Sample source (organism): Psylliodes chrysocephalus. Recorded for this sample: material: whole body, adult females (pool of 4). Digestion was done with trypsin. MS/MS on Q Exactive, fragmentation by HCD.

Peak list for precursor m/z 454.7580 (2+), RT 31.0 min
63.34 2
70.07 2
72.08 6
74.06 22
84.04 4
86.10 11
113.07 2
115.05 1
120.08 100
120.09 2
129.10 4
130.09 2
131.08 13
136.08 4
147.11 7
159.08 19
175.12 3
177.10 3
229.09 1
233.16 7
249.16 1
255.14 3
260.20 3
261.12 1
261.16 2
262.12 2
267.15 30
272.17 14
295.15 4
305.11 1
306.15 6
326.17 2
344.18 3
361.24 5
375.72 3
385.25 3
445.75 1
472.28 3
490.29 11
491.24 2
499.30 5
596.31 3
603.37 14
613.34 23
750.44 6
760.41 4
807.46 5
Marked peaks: a1 at 74.06 | imm. E-H2O at 84.04 | imm. L/I at 86.10 | imm. F at 120.08 | y1-H2O at 129.10 | y1-NH3 at 130.09 | a2 at 131.08 | y1 at 147.11 | b2 at 159.08 | FI-CO internal at 233.16 | y2 at 260.20 | FI internal at 261.16 | b3 at 306.15 | IET-H2O internal at 326.17 | IET internal at 344.18 | y3 at 361.24 | y6²⁺ at 375.72 | y4-H2O at 472.28 | y4 at 490.29 | y5 at 603.37 | y6 at 750.44 | y7 at 807.46
Interpretation: TGFIETIK
Match confidence: 99%
PTMs: none | Elemental formula: C42H69N9O13 | Mass error: -0.0 ppm | Matched intensity: 67% | Organism: Psylliodes chrysocephalus | Precursor neutral mass: 907.501 Da | Residues whose order the peaks leave open: none